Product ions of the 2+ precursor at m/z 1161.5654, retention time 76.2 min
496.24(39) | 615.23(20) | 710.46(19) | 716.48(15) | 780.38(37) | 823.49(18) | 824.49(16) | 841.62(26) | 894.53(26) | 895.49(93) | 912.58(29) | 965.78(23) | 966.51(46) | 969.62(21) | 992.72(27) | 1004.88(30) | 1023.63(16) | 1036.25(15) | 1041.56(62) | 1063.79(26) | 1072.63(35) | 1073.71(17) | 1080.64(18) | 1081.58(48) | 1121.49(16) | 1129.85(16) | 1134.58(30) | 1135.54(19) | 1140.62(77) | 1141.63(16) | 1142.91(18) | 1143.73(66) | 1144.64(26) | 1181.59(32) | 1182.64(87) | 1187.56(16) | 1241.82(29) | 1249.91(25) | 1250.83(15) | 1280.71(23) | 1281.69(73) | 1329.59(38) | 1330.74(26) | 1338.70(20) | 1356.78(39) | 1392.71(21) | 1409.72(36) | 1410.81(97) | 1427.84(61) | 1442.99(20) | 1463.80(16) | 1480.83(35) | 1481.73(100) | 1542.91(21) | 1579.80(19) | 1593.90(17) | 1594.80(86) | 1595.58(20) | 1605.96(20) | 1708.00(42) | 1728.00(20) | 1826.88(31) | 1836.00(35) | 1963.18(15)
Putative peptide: SGDQVQILAEVTDAN[Deamidated]GQVWYK
Conf.: 0.99
Alternative assignments: n/a
Mods: deamidation on N15
Molecular formula: C102H156N26O36
Precursor mass error: -0.6 ppm
Intensity explained: 65%
Bond coverage: 13 of 20
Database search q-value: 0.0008
From protein: Uncharacterized conserved protein YgiM, contains N-terminal SH3 domain, DUF1202 family (SAMN02745229_03133, A0A1M6BDZ8)
Residues: 62-82
Observed mass: 2321.116 Da
Fragment annotation:
y3 496.24
y6 780.38
y7 895.49
y8 966.51
y9 1081.58
y10 1182.64
y11 1281.69
y12 1410.81
y13 1481.73
y14 1594.80
y15 1708.00
y16 1836.00
b6 615.23
b8 841.62
b9 912.58
b10 1041.56
b11 1140.62
b12 1241.82
b13 1356.78
b14 1427.84
b15 1542.91
b17 1728.00
b18 1826.88
y12-H2O 1392.71
y13-H2O 1463.80
y19-H2O++ 1080.64
b7-H2O 710.46
b8-H2O 823.49
b9-H2O 894.53
b13-H2O 1338.70
b14-H2O 1409.72
b11 M+1 1141.63

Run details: Sample conditions: medium: YCFA medium. The peptides result from digestion with trypsin. The peptide ions were fragmented by CID. The fragment scans are low resolution (about ±0.5 m/z).